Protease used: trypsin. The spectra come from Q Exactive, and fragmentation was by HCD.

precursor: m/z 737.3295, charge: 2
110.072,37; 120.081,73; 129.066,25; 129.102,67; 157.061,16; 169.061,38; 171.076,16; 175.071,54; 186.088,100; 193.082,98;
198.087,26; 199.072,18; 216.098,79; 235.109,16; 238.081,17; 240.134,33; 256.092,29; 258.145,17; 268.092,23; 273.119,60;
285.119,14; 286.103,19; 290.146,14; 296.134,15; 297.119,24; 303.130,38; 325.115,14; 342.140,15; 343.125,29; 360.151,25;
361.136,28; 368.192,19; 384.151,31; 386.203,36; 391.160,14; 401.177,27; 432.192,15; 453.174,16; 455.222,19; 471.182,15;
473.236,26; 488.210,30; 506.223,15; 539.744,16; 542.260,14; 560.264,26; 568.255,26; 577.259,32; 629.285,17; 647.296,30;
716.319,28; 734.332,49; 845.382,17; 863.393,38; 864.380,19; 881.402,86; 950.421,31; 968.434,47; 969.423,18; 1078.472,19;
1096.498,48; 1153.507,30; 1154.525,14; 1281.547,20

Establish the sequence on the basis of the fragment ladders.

With a charge of 2+, the precursor at m/z 737.3295 amounts to 1472.644 Da as a neutral molecule.

b ladder, starting at 1.007 for a proton, read from the N-terminus:
b2 258.145: +257.138 = a gap that could be E + K, or R + T
b3 386.203: +128.058 = Q
b4 473.236: +87.033 = S
b5 560.264: +87.028 = S
b6 647.296: +87.032 = S
b7 734.332: +87.036 = S
b8 881.402: +147.070 = F
b9 968.434: +87.032 = S
b10 1096.498: +128.064 = Q
b11 1153.507: +57.009 = G
Whole peptide (MH+, less water) minus the last b ion: 302.13 = a gap (residues unknown)

Partial sequence: <257.138>QSSSSFSQG<302.13>.

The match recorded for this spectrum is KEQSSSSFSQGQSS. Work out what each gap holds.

KE weighs 257.138, for the gap of 257.138.
QSS weighs 302.123, for the gap of 302.13.
The peptide's calculated mass is 1472.638 Da.

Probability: 0.99
Marked peaks: 186.088 (internal QG), 193.082 (y2), 881.402 (b8), 216.098 (internal QS), 120.081 (F immonium), 273.119 (internal SQG), 175.071 (y2-H2O), 734.332 (b7), 1096.498 (b10), 968.434 (b9), 303.130 (y3-H2O), 863.393 (b8-H2O), 386.203 (b3), 240.134 (b2-H2O), 577.259 (b11++), 950.421 (b9-H2O), 1153.507 (b11), 488.210 (y5-H2O), 647.296 (b6), 716.319 (b7-H2O), 361.136 (y4-NH3), 401.177 (internal SQGQ), 198.087 (internal QS-H2O), 560.264 (b5), 568.255 (b11-H2O++), 473.236 (b4), 360.151 (y4-H2O), 864.380 (b8-NH3), 455.222 (b4-H2O), 1078.472 (b10-H2O), 368.192 (b3-H2O), 629.285 (b6-H2O), 258.145 (b2), 235.109 (internal SF), 539.744 (b10-H2O++), 432.192 (b8-H2O++), 506.223 (y5), 542.260 (b5-H2O)